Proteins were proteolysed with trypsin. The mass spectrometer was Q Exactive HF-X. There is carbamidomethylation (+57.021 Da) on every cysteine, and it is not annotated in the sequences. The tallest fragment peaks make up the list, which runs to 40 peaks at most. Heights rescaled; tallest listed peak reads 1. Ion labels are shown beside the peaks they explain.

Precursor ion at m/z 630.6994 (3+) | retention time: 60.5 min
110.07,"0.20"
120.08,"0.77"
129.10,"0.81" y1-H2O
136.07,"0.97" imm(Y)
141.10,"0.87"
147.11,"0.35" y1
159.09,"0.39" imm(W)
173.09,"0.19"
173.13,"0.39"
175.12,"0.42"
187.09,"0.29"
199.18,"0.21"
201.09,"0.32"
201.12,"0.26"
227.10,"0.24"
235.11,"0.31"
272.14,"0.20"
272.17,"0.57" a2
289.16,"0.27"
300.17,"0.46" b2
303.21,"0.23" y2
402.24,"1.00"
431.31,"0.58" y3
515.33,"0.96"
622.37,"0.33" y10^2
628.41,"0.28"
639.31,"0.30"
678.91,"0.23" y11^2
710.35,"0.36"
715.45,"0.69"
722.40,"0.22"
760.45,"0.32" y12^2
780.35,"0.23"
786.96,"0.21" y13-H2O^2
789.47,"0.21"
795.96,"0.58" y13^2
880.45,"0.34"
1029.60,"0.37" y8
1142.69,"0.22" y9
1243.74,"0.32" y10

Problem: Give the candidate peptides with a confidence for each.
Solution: LWAYLTIEQLLDKRK
P(correct): 99%